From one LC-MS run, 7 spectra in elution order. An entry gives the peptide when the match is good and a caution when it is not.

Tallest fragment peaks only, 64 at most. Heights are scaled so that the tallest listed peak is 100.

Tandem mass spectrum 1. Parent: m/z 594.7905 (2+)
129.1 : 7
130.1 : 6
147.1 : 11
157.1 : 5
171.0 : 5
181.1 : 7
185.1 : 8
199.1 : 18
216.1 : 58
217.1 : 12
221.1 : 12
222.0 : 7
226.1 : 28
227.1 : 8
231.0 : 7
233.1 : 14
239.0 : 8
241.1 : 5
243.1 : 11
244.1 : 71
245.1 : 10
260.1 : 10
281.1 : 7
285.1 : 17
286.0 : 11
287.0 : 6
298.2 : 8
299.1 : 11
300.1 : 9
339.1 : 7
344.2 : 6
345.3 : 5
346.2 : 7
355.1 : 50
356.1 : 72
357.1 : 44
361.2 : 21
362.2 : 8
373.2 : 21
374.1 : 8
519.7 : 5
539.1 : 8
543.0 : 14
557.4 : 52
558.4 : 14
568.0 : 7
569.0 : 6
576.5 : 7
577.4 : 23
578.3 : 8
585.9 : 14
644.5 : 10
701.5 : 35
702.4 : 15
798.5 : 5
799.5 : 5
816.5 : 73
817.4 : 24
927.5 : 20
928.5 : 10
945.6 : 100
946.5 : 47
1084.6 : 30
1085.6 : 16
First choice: NEEDGSPVTLK (confident)
PTMs: none
Bond coverage: 8 of 10
Measured neutral mass: 1187.566 Da
Fragment matches:
129.1 : 7 y1-H2O
130.1 : 6 ?
147.1 : 11 y1
157.1 : 5 ?
171.0 : 5 ?
181.1 : 7 ?
185.1 : 8 ?
199.1 : 18 ?
216.1 : 58 a2
217.1 : 12 ?
221.1 : 12 ?
222.0 : 7 ?
226.1 : 28 b2-H2O
227.1 : 8 ?
231.0 : 7 ?
233.1 : 14 ?
239.0 : 8 ?
241.1 : 5 ?
243.1 : 11 y2-NH3
244.1 : 71 b2
245.1 : 10 ?
260.1 : 10 y2
281.1 : 7 ?
285.1 : 17 ?
286.0 : 11 ?
287.0 : 6 ?
298.2 : 8 ?
299.1 : 11 ?
300.1 : 9 ?
339.1 : 7 ?
344.2 : 6 y3-NH3
345.3 : 5 ?
346.2 : 7 ?
355.1 : 50 b3-H2O
356.1 : 72 b3-NH3
357.1 : 44 ?
361.2 : 21 y3
362.2 : 8 ?
373.2 : 21 b3
374.1 : 8 b3 13C
519.7 : 5 ?
539.1 : 8 ?
543.0 : 14 ?
557.4 : 52 y5
558.4 : 14 y5 13C
568.0 : 7 ?
569.0 : 6 ?
576.5 : 7 ?
577.4 : 23 ?
578.3 : 8 ?
585.9 : 14 parent-H2O++
644.5 : 10 y6
701.5 : 35 y7
702.4 : 15 y7 13C
798.5 : 5 y8-H2O
799.5 : 5 y8-NH3
816.5 : 73 y8
817.4 : 24 y8 13C
927.5 : 20 y9-H2O
928.5 : 10 ?
945.6 : 100 y9
946.5 : 47 y9 13C
1084.6 : 30 ?
1085.6 : 16 ?

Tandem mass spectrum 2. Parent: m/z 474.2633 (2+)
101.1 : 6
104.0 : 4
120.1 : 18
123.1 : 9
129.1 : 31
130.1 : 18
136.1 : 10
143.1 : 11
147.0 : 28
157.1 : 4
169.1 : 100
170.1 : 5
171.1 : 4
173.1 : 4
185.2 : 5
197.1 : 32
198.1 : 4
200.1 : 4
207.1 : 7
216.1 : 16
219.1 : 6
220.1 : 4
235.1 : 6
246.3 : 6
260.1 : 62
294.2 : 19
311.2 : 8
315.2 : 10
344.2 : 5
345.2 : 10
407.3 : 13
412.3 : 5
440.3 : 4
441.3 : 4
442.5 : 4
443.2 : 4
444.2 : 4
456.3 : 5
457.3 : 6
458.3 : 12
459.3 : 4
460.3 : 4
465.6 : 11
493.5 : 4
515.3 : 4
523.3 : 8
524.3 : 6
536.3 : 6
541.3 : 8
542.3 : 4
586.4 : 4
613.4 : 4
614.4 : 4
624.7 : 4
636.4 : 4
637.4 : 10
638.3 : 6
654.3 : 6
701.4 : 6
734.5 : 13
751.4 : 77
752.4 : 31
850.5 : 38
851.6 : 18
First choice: PVNTELFK (confident)
PTMs: none
Bond coverage: 7 of 7
Measured neutral mass: 946.512 Da
Fragment matches:
101.1 : 6 ?
104.0 : 4 ?
120.1 : 18 imm F
123.1 : 9 ?
129.1 : 31 y1-H2O
130.1 : 18 ?
136.1 : 10 ?
143.1 : 11 ?
147.0 : 28 y1
157.1 : 4 ?
169.1 : 100 a2
170.1 : 5 ?
171.1 : 4 ?
173.1 : 4 ?
185.2 : 5 ?
197.1 : 32 b2
198.1 : 4 ?
200.1 : 4 ?
207.1 : 7 ?
216.1 : 16 ?
219.1 : 6 ?
220.1 : 4 ?
235.1 : 6 ?
246.3 : 6 ?
260.1 : 62 ?
294.2 : 19 y2 or b3-NH3
311.2 : 8 b3
315.2 : 10 ?
344.2 : 5 ?
345.2 : 10 ?
407.3 : 13 y3
412.3 : 5 b4
440.3 : 4 ?
441.3 : 4 ?
442.5 : 4 ?
443.2 : 4 ?
444.2 : 4 ?
456.3 : 5 ?
457.3 : 6 ?
458.3 : 12 ?
459.3 : 4 ?
460.3 : 4 ?
465.6 : 11 ?
493.5 : 4 ?
515.3 : 4 ?
523.3 : 8 b5-H2O
524.3 : 6 ?
536.3 : 6 y4
541.3 : 8 b5
542.3 : 4 b5 13C
586.4 : 4 ?
613.4 : 4 ?
614.4 : 4 ?
624.7 : 4 ?
636.4 : 4 b6-H2O
637.4 : 10 y5
638.3 : 6 ?
654.3 : 6 b6
701.4 : 6 ?
734.5 : 13 y6-NH3
751.4 : 77 y6
752.4 : 31 y6 13C
850.5 : 38 y7
851.6 : 18 y7 13C

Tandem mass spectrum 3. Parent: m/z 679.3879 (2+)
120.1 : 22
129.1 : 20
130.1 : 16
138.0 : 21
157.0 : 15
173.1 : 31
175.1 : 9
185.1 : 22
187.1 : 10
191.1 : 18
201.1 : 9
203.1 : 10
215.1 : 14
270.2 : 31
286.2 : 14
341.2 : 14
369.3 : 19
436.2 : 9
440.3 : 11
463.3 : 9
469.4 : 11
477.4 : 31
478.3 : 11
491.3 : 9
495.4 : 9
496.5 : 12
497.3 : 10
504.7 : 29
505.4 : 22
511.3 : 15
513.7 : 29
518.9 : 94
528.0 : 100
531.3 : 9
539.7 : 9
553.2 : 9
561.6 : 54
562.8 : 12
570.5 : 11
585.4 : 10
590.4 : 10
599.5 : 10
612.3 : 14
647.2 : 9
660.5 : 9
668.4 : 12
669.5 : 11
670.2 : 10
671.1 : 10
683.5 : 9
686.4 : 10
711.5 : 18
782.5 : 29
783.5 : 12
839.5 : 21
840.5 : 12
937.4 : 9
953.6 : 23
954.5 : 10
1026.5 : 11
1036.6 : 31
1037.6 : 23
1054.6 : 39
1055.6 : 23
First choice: VGLVKDVAGNTLAT (confident)
PTMs: none
Bond coverage: 11 of 13
Measured neutral mass: 1356.761 Da
Fragment matches:
120.1 : 22 y1
129.1 : 20 a2
130.1 : 16 ?
138.0 : 21 ?
157.0 : 15 b2
173.1 : 31 y2-H2O
175.1 : 9 ?
185.1 : 22 ?
187.1 : 10 ?
191.1 : 18 y2
201.1 : 9 ?
203.1 : 10 ?
215.1 : 14 ?
270.2 : 31 b3
286.2 : 14 y3-H2O
341.2 : 14 a4
369.3 : 19 b4
436.2 : 9 ?
440.3 : 11 ?
463.3 : 9 ?
469.4 : 11 a5
477.4 : 31 b10++
478.3 : 11 ?
491.3 : 9 ?
495.4 : 9 y10++
496.5 : 12 ?
497.3 : 10 ?
504.7 : 29 ?
505.4 : 22 ?
511.3 : 15 ?
513.7 : 29 ?
518.9 : 94 ?
528.0 : 100 b11++
531.3 : 9 ?
539.7 : 9 ?
553.2 : 9 ?
561.6 : 54 ?
562.8 : 12 ?
570.5 : 11 ?
585.4 : 10 ?
590.4 : 10 ?
599.5 : 10 ?
612.3 : 14 b6
647.2 : 9 y7
660.5 : 9 ?
668.4 : 12 ?
669.5 : 11 ?
670.2 : 10 ?
671.1 : 10 ?
683.5 : 9 a7
686.4 : 10 ?
711.5 : 18 b7
782.5 : 29 b8
783.5 : 12 b8 13C
839.5 : 21 b9
840.5 : 12 b9 13C
937.4 : 9 ?
953.6 : 23 b10
954.5 : 10 b10 13C
1026.5 : 11 ?
1036.6 : 31 b11-H2O
1037.6 : 23 b11-H2O 13C
1054.6 : 39 b11
1055.6 : 23 b11 13C

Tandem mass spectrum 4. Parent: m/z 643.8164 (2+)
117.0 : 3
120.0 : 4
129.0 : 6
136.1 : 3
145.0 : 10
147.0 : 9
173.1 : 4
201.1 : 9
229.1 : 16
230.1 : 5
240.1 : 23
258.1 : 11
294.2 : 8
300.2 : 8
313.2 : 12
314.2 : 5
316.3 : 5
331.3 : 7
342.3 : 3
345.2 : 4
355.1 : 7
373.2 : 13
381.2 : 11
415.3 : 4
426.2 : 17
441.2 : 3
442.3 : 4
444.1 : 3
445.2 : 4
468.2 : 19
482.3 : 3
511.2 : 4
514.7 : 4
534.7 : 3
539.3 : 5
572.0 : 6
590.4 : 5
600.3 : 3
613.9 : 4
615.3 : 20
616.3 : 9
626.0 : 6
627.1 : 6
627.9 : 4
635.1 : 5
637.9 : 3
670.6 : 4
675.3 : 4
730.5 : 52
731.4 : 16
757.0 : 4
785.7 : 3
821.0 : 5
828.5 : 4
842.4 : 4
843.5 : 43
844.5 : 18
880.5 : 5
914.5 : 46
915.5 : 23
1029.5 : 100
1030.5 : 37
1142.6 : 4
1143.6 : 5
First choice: GSIDALDFSSFK (confident)
PTMs: none
Bond coverage: 10 of 11
Measured neutral mass: 1285.618 Da
Fragment matches:
117.0 : 3 a2
120.0 : 4 imm F
129.0 : 6 ?
136.1 : 3 ?
145.0 : 10 b2
147.0 : 9 y1
173.1 : 4 ?
201.1 : 9 ?
229.1 : 16 ?
230.1 : 5 ?
240.1 : 23 b3-H2O
258.1 : 11 b3
294.2 : 8 y2
300.2 : 8 ?
313.2 : 12 ?
314.2 : 5 ?
316.3 : 5 ?
331.3 : 7 ?
342.3 : 3 ?
345.2 : 4 a4
355.1 : 7 b4-H2O
373.2 : 13 b4
381.2 : 11 y3
415.3 : 4 ?
426.2 : 17 b5-H2O
441.2 : 3 ?
442.3 : 4 ?
444.1 : 3 b5
445.2 : 4 ?
468.2 : 19 y4
482.3 : 3 ?
511.2 : 4 ?
514.7 : 4 ?
534.7 : 3 ?
539.3 : 5 b6-H2O
572.0 : 6 y10++
590.4 : 5 ?
600.3 : 3 ?
613.9 : 4 ?
615.3 : 20 y5
616.3 : 9 y5 13C
626.0 : 6 ?
627.1 : 6 ?
627.9 : 4 ?
635.1 : 5 ?
637.9 : 3 ?
670.6 : 4 ?
675.3 : 4 ?
730.5 : 52 y6
731.4 : 16 y6 13C
757.0 : 4 ?
785.7 : 3 ?
821.0 : 5 ?
828.5 : 4 ?
842.4 : 4 ?
843.5 : 43 y7
844.5 : 18 y7 13C
880.5 : 5 ?
914.5 : 46 y8
915.5 : 23 y8 13C
1029.5 : 100 y9
1030.5 : 37 y9 13C
1142.6 : 4 y10
1143.6 : 5 ?

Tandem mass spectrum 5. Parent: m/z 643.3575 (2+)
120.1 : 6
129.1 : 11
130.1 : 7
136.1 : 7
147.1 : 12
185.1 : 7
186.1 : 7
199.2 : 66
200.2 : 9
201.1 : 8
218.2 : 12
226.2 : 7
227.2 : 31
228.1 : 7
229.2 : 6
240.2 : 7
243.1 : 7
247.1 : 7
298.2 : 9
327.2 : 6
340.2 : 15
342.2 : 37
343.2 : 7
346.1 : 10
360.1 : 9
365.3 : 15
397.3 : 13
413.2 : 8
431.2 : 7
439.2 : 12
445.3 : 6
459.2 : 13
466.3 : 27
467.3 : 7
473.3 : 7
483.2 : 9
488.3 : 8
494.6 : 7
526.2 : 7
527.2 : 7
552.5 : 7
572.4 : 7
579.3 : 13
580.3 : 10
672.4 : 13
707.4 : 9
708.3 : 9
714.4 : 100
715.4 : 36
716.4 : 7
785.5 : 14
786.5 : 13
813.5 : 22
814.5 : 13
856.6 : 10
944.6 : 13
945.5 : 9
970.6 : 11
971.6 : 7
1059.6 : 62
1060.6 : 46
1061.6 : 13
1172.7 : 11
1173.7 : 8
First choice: ILDMVPELVQ[+0.9840]K (confident)
PTMs: deamidation on Q10
Bond coverage: 7 of 10
Measured neutral mass: 1284.700 Da
Fragment matches:
120.1 : 6 ?
129.1 : 11 y1-H2O
130.1 : 7 ?
136.1 : 7 ?
147.1 : 12 y1
185.1 : 7 ?
186.1 : 7 ?
199.2 : 66 a2
200.2 : 9 ?
201.1 : 8 ?
218.2 : 12 ?
226.2 : 7 ?
227.2 : 31 b2
228.1 : 7 ?
229.2 : 6 ?
240.2 : 7 ?
243.1 : 7 ?
247.1 : 7 ?
298.2 : 9 ?
327.2 : 6 ?
340.2 : 15 ?
342.2 : 37 b3
343.2 : 7 ?
346.1 : 10 ?
360.1 : 9 ?
365.3 : 15 ?
397.3 : 13 ?
413.2 : 8 ?
431.2 : 7 ?
439.2 : 12 ?
445.3 : 6 a4
459.2 : 13 ?
466.3 : 27 ?
467.3 : 7 ?
473.3 : 7 b4
483.2 : 9 ?
488.3 : 8 y4
494.6 : 7 ?
526.2 : 7 ?
527.2 : 7 ?
552.5 : 7 ?
572.4 : 7 b5
579.3 : 13 ?
580.3 : 10 ?
672.4 : 13 ?
707.4 : 9 ?
708.3 : 9 ?
714.4 : 100 y6
715.4 : 36 y6 13C
716.4 : 7 ?
785.5 : 14 ?
786.5 : 13 ?
813.5 : 22 y7
814.5 : 13 y7 13C
856.6 : 10 ?
944.6 : 13 y8
945.5 : 9 y8 13C
970.6 : 11 ?
971.6 : 7 ?
1059.6 : 62 y9
1060.6 : 46 y9 13C
1061.6 : 13 ?
1172.7 : 11 y10
1173.7 : 8 y10 13C

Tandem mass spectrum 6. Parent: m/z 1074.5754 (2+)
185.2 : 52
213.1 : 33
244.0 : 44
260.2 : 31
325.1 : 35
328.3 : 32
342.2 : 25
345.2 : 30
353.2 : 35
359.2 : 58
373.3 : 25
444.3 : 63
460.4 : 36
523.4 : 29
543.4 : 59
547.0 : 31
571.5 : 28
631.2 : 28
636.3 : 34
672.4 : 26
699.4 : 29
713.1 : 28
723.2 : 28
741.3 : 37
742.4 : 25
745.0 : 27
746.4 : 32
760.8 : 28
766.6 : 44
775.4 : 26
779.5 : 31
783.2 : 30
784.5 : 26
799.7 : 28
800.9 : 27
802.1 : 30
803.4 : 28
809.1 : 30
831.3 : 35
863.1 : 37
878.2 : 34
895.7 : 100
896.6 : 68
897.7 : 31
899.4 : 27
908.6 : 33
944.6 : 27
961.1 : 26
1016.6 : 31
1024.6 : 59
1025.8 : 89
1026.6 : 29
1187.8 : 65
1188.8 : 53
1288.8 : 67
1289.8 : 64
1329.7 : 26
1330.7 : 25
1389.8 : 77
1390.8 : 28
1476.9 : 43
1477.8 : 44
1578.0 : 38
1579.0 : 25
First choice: LVDQN[+0.9840]TSTTYEPVGVVAIIK (tentative) / LVDQ[+0.9840]NTSTTYEPVGVVAIIK (tentative)
The fragments leave the site open.
Measured neutral mass: 2147.136 Da
Fragment matches, taking the likeliest candidate:
185.2 : 52 a2
213.1 : 33 b2
244.0 : 44 ?
260.2 : 31 y2
325.1 : 35 ?
328.3 : 32 b3
342.2 : 25 ?
345.2 : 30 ?
353.2 : 35 ?
359.2 : 58 ?
373.3 : 25 y3
444.3 : 63 y4
460.4 : 36 ?
523.4 : 29 ?
543.4 : 59 y5
547.0 : 31 ?
571.5 : 28 ?
631.2 : 28 ?
636.3 : 34 ?
672.4 : 26 b6
699.4 : 29 y7
713.1 : 28 ?
723.2 : 28 ?
741.3 : 37 b7-H2O
742.4 : 25 ?
745.0 : 27 ?
746.4 : 32 ?
760.8 : 28 ?
766.6 : 44 ?
775.4 : 26 ?
779.5 : 31 ?
783.2 : 30 ?
784.5 : 26 ?
799.7 : 28 ?
800.9 : 27 ?
802.1 : 30 ?
803.4 : 28 ?
809.1 : 30 ?
831.3 : 35 ?
863.1 : 37 ?
878.2 : 34 ?
895.7 : 100 y9
896.6 : 68 y9 13C
897.7 : 31 ?
899.4 : 27 ?
908.6 : 33 ?
944.6 : 27 ?
961.1 : 26 ?
1016.6 : 31 ?
1024.6 : 59 y10
1025.8 : 89 ?
1026.6 : 29 ?
1187.8 : 65 y11
1188.8 : 53 y11 13C
1288.8 : 67 y12
1289.8 : 64 y12 13C
1329.7 : 26 ?
1330.7 : 25 ?
1389.8 : 77 y13
1390.8 : 28 y13 13C
1476.9 : 43 y14
1477.8 : 44 y14 13C
1578.0 : 38 y15
1579.0 : 25 y15 13C

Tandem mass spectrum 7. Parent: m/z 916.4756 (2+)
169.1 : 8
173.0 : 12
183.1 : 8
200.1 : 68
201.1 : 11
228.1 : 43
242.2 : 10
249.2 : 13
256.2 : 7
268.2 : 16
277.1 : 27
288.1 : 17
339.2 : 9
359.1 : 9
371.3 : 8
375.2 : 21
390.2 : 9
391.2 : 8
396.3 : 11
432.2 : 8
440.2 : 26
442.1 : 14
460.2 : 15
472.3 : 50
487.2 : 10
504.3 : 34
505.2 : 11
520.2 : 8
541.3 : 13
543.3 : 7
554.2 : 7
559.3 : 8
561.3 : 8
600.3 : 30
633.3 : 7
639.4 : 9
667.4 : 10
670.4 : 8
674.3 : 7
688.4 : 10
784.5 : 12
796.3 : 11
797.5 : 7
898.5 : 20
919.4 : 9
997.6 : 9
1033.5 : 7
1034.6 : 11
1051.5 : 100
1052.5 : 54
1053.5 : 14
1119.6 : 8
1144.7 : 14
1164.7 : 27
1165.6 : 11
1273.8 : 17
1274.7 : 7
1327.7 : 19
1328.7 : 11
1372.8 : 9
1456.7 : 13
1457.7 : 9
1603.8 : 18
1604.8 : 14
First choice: TASEAVEFVNALKPAVAD (confident)
PTMs: none
Bond coverage: 11 of 17
Measured neutral mass: 1830.937 Da
Fragment matches:
169.1 : 8 ?
173.0 : 12 b2
183.1 : 8 ?
200.1 : 68 ?
201.1 : 11 ?
228.1 : 43 ?
242.2 : 10 b3-H2O
249.2 : 13 ?
256.2 : 7 ?
268.2 : 16 ?
277.1 : 27 ?
288.1 : 17 ?
339.2 : 9 ?
359.1 : 9 ?
371.3 : 8 b4-H2O
375.2 : 21 y4
390.2 : 9 ?
391.2 : 8 ?
396.3 : 11 ?
432.2 : 8 a5
440.2 : 26 ?
442.1 : 14 b5-H2O
460.2 : 15 b5
472.3 : 50 y5
487.2 : 10 ?
504.3 : 34 ?
505.2 : 11 ?
520.2 : 8 ?
541.3 : 13 b6-H2O
543.3 : 7 ?
554.2 : 7 ?
559.3 : 8 b6
561.3 : 8 ?
600.3 : 30 y6
633.3 : 7 ?
639.4 : 9 ?
667.4 : 10 ?
670.4 : 8 b7-H2O
674.3 : 7 ?
688.4 : 10 b7
784.5 : 12 y8
796.3 : 11 ?
797.5 : 7 ?
898.5 : 20 y9
919.4 : 9 ?
997.6 : 9 y10
1033.5 : 7 ?
1034.6 : 11 ?
1051.5 : 100 ?
1052.5 : 54 ?
1053.5 : 14 ?
1119.6 : 8 b11
1144.7 : 14 y11
1164.7 : 27 ?
1165.6 : 11 ?
1273.8 : 17 y12
1274.7 : 7 y12 13C
1327.7 : 19 ?
1328.7 : 11 ?
1372.8 : 9 y13
1456.7 : 13 ?
1457.7 : 9 ?
1603.8 : 18 ?
1604.8 : 14 ?

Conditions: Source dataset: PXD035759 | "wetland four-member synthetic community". Experimental condition: organism: Ruminiclostridium cellulolyticum + Desulfovibrio vulgaris + Methanospirillum hungatei + Methanosaeta concilii; strain: H10 + Hildenborough + JF-1 + GP6; material: cells (quad-culture cell pellet); medium: modified VM medium with 10 g/L cellulose. Proteolysis was carried out with trypsin. Setup: LTQ Orbitrap Elite, HCD. Expect fragment mass errors of up to 0.5 m/z.